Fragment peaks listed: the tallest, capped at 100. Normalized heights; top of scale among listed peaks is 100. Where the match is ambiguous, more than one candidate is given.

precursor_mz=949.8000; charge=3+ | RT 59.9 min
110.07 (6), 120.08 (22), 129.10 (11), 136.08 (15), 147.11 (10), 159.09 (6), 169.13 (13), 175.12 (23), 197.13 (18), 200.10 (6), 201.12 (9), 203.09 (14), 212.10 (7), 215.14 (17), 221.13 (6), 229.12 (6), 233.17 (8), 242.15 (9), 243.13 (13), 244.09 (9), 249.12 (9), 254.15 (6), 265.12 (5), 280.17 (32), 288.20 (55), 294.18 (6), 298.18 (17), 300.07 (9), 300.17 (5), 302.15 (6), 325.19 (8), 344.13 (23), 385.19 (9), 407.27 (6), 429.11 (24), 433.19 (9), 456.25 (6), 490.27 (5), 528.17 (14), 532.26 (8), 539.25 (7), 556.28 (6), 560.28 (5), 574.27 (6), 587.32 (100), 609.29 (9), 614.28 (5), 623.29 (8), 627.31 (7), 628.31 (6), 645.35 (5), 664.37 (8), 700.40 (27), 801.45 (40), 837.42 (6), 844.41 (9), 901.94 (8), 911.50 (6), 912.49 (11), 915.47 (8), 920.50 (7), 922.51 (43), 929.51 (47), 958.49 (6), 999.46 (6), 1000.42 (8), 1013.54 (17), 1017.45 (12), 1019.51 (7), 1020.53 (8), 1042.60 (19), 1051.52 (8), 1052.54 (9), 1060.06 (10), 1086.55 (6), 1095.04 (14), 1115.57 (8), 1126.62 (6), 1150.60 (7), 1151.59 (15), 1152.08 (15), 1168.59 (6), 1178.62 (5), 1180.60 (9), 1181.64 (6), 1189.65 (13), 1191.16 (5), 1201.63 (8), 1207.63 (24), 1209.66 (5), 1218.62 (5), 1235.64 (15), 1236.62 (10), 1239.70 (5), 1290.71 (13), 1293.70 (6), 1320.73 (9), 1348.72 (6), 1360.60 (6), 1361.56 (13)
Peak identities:
175.12 y1
288.20 y2
490.27 y4
587.32 y5
700.40 y6
801.45 y7
929.51 y8
1042.60 y9
1189.65 y10
1290.71 y11
243.13 b2
627.31 b6
1017.45 b10
911.50 y8-H2O
912.49 y8-NH3
456.25 y8-H2O 2+
539.25 b5-NH3
609.29 b6-H2O
1000.42 b10-NH3
215.14 a2
280.17 int(PVT-H2O)
298.18 int(PVT)
344.13 int(PMD)
120.08 imm. F
ID: ELAQNASSDTPMDPVTFIQTLPSDLR at M+1
Est. probability: 0.85
PTMs: none | Calculated monoisotopic mass: 2845.3804 Da | Share of listed intensity explained: 43% | Protein match: E3 ubiquitin-protein ligase HUWE1 (HUWE1, Q7Z6Z7) | Taxon: Homo sapiens | Observed mass: 2846.378 Da (M+1 peak)

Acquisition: Taxon: Homo sapiens. The protease here was trypsin. Method used for fragmentation: HCD.